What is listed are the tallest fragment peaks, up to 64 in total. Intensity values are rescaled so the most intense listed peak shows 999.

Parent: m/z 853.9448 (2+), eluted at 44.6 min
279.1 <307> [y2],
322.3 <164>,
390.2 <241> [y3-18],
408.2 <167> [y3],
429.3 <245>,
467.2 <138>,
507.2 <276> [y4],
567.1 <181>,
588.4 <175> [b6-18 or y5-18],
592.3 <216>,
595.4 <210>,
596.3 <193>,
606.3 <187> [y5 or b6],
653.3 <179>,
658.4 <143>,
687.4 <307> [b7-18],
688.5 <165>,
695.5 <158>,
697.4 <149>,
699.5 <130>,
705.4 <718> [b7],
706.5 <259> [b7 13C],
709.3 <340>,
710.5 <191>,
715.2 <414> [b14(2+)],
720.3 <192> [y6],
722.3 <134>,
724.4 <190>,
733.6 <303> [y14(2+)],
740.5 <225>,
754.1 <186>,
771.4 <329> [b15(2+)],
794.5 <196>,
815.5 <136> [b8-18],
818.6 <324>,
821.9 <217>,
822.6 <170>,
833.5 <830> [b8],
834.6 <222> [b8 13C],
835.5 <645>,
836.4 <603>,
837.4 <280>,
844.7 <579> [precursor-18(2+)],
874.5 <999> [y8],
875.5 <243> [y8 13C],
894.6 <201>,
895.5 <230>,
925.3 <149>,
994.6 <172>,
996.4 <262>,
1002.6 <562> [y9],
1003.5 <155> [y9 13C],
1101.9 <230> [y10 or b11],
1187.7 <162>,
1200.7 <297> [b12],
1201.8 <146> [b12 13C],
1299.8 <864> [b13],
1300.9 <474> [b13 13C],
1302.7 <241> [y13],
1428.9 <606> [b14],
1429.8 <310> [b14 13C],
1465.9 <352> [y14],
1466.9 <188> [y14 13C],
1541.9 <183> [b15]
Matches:
#1 IQYGGSVKPGNVVEIM(+15.99) | 99%
Modifications: oxidation on M16; Molecular formula: C75H123N19O24S; Theoretical neutral mass: 1705.8709 Da; Cleavages seen: 9 of 15; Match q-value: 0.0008; Source protein: Triosephosphate isomerase (tpiA, U1GGV1); Protein positions: 215-230; Species: Cutibacterium granulosum; Cleavage: one end was not made by the enzyme; Stretches of unproven order: I1-Q2, G4-V7, P9-G10, N11-V12

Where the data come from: The sample derives from Cutibacterium granulosum DSM 20700. Digested with trypsin. The instrument was Orbitrap Fusion Lumos, and the fragmentation method was CID. MS2 resolution: low (0.5 m/z tolerance).